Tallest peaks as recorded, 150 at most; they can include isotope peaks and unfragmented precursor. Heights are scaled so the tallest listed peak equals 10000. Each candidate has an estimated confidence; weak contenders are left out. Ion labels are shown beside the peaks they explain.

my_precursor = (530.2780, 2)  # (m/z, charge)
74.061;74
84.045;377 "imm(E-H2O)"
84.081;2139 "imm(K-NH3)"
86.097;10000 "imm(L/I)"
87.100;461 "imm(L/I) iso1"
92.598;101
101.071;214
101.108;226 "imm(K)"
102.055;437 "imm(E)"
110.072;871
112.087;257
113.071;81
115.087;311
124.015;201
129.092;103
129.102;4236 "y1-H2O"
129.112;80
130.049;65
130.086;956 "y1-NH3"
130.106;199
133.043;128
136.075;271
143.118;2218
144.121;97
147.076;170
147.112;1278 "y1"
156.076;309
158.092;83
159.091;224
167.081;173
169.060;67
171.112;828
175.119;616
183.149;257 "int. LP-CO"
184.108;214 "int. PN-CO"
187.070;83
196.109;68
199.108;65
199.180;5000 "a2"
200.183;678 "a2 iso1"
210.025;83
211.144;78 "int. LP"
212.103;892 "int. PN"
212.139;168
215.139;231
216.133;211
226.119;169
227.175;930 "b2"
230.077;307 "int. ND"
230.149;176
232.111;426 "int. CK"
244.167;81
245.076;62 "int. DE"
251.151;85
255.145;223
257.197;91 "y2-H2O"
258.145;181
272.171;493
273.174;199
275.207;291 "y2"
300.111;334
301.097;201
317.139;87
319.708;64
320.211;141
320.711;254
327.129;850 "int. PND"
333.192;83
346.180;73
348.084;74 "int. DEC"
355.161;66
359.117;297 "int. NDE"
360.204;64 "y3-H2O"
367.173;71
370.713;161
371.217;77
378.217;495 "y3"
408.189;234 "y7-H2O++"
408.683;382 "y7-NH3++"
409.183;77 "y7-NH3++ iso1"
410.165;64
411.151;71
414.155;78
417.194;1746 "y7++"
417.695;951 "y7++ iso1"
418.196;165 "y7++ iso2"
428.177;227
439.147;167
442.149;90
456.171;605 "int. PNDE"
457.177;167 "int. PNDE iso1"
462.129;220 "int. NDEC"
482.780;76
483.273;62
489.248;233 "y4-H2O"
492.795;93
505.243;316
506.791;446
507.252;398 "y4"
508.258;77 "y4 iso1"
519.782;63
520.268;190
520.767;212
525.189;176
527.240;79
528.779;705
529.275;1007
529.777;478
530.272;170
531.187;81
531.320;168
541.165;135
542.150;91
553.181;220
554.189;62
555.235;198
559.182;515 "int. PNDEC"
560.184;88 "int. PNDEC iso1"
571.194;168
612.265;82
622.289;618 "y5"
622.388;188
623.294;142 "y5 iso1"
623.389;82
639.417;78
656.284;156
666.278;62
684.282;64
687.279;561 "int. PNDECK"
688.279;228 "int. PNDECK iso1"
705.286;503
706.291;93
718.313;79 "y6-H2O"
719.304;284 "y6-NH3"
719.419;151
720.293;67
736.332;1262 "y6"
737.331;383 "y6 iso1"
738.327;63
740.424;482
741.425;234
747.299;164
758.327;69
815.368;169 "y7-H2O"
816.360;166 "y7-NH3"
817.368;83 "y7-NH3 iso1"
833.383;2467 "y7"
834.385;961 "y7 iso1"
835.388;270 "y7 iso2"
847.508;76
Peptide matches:
- ILPNDECKK: 0.99
Cleavages seen: 7 of 8 | Protein: Kallikrein-1 (KLK1, P06870) | Protein positions: 179-187 | Species: Homo sapiens | Neutral mass: 1058.541 Da

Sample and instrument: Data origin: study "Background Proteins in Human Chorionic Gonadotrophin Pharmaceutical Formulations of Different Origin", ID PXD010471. Sample organism: Homo sapiens. Protein digestion was performed with trypsin. The instrument was Q Exactive, and the fragmentation method was HCD.